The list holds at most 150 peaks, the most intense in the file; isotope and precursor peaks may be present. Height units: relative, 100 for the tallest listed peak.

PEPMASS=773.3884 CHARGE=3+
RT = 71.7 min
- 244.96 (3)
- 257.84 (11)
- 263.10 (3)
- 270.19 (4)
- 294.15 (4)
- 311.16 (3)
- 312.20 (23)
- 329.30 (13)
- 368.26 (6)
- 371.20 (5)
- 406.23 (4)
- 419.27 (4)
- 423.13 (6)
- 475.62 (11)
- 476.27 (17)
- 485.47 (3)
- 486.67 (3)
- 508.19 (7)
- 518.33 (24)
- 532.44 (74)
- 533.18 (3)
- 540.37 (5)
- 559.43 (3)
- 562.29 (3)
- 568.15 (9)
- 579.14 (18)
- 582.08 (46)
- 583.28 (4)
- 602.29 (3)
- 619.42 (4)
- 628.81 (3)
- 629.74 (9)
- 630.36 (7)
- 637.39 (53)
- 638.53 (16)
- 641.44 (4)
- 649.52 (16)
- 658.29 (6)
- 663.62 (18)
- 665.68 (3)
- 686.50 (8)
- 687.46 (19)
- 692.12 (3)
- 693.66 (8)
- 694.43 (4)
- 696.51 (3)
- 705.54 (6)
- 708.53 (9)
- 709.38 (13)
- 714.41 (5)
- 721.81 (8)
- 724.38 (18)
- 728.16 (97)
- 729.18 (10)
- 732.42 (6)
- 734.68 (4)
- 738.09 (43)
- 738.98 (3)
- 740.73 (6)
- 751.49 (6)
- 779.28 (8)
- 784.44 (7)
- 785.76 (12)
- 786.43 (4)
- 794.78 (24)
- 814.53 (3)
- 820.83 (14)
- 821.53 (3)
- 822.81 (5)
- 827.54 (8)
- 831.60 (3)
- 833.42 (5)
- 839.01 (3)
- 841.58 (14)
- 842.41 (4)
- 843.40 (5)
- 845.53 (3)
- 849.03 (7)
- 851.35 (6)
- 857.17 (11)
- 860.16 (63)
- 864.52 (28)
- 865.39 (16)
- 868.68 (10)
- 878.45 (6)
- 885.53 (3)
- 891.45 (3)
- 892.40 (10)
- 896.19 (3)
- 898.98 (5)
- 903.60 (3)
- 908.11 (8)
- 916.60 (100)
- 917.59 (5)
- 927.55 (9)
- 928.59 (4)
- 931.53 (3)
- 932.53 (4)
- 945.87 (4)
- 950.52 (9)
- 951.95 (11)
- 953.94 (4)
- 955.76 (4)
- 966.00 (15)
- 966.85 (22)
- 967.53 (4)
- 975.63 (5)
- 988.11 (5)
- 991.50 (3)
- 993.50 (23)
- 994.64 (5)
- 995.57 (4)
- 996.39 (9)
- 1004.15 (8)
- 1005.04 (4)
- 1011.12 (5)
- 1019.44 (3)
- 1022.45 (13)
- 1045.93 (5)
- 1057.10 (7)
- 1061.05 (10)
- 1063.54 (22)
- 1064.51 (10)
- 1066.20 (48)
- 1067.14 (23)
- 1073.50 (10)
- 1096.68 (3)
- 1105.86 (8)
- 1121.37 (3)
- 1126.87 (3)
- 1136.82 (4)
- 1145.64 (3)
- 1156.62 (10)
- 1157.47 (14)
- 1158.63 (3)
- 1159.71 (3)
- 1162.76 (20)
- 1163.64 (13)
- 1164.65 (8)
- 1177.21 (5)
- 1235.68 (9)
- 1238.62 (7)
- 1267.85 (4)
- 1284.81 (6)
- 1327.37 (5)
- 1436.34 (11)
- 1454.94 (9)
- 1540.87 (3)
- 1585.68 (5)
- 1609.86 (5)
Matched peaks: no ion series assigned
Call: unassigned
Measured neutral mass: 2317.143 Da

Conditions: Species sampled: Homo sapiens. Recorded for this sample: material: blood plasma, immunodepleted of 14 abundant proteins. Proteolysis was carried out with trypsin. Spectra from LTQ Orbitrap Elite, fragmentation method CID. Expect fragment mass errors of up to 0.5 m/z.